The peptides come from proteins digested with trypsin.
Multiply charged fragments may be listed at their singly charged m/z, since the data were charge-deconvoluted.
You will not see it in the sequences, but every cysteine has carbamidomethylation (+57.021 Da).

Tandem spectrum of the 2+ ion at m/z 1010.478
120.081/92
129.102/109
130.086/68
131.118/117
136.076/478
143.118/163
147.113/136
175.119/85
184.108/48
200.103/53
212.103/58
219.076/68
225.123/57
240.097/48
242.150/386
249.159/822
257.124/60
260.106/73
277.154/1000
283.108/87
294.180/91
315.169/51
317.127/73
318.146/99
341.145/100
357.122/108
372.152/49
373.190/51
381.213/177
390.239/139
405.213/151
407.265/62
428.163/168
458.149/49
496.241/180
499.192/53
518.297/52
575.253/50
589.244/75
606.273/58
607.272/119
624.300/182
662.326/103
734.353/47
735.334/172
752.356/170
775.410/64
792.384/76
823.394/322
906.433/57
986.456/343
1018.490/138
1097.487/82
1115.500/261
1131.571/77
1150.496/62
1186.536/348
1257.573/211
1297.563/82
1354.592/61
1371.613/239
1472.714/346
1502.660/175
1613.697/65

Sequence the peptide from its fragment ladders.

The precursor ion at m/z 1010.478 carries charge 2+, so its neutral mass is 2018.941 Da.

The y ions, taken from the C-terminus, build up from water plus a proton (19.018):
y1 147.113: +128.095 = K
y2 294.180: +147.067 = F
y3 381.213: +87.033 = S
y4 496.241: +115.028 = D
y5 624.300: +128.059 = Q
y6 752.356: +128.056 = Q
y7 823.394: +71.038 = A
y8 986.456: +163.062 = Y
y9 1115.500: +129.044 = E
y10 1186.536: +71.036 = A
y11 1257.573: +71.037 = A
y12 1371.613: +114.040 = N
y13 1502.660: +131.047 = M
End of the y ladder to MH+: 517.29 = residues left unassigned

b fragments, read from the N-terminus, starting with one proton (1.007):
b2 277.154: +276.147 = maybe L/I + Y; order not shown
b3 390.239: +113.085 = L/I
b4 518.297: +128.058 = Q

Result: <gap 276.147>LQMNAAEYAQQDSFK, incomplete where a mass is shown. I and L are not distinguished.

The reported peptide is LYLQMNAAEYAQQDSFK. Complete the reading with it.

LY weighs 276.147, for the gap of 276.147.
The whole peptide comes to 2018.941 Da, against 2018.941 measured.

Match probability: 99%
Annotated peaks:
120.081 immonium F
129.102 y1-H2O
130.086 y1-NH3
136.076 immonium Y
147.113 y1
200.103 internal AQ
242.150 internal LQ
249.159 a2
257.124 internal QQ
260.106 internal QM
277.154 b2
294.180 y2
317.127 internal MNA
372.152 internal QQD
373.190 internal LQM
381.213 y3
390.239 b3
405.213 internal YLQ
496.241 y4
518.297 b4
607.272 y5-NH3
624.300 y5
734.353 y6-H2O
735.334 y6-NH3
752.356 y6
823.394 y7
986.456 y8
1097.487 y9-H2O
1115.500 y9
1186.536 y10
1257.573 y11
1354.592 y12-NH3
1371.613 y12
1502.660 y13
1613.697 y14-NH3